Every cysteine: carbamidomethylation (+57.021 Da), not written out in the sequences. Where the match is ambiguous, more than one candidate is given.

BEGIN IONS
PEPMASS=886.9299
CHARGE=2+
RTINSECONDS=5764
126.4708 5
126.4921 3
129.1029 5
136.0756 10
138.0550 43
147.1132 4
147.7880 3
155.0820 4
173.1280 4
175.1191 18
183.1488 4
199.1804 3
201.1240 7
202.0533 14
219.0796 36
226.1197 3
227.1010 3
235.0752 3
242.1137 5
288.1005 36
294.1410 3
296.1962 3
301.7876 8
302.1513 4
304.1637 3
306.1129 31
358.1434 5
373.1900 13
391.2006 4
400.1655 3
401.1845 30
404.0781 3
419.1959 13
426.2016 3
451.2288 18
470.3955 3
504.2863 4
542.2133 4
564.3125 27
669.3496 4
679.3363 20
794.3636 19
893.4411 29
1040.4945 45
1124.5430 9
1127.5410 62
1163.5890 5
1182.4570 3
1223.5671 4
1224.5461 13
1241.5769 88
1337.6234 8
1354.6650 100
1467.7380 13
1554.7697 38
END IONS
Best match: AM(ox)SILNSFVN(deam)DIFER [99%]
Calculated mass: 1771.8451 Da
Precursor error: +0.1 ppm
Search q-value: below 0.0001
Precursor neutral mass: 1771.845 Da
Peaks accounted for:
b2-CH4SO: 155.08
int. SI-CO: 173.13
y1: 175.12
int. SI: 201.12
b2: 219.08
int. M(ox)S: 235.08
b3-CH4SO: 242.11
b3-H2O: 288.10
y2: 304.16
b3: 306.11
a4: 391.20
b4-H2O: 401.18
b4: 419.20
y3: 451.23
y4: 564.31
y5: 679.34
y6: 794.36
y7: 893.44
y8: 1040.49
y9: 1127.54
y10-H2O: 1223.57
y10-NH3: 1224.55
y10: 1241.58
y11-NH3: 1337.62
y11: 1354.67
y12: 1467.74
y13: 1554.77

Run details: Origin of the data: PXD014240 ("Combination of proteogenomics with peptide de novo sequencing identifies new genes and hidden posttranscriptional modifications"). Sample from Sordaria macrospora. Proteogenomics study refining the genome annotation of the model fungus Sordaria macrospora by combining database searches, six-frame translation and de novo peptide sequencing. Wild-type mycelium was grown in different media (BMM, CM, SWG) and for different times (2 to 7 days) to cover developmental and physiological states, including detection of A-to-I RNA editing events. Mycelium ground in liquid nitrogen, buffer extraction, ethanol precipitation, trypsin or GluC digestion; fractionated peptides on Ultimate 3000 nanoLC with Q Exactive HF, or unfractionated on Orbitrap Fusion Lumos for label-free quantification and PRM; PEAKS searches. Conditions of this sample: strain: R19027 (wild type); genotype: wild type; genome: PRJNA391581; material: mycelium; time: 7 days; medium: BMM liquid medium; method: trypsin digestion, pH 8. Enzymatic digestion was performed using trypsin.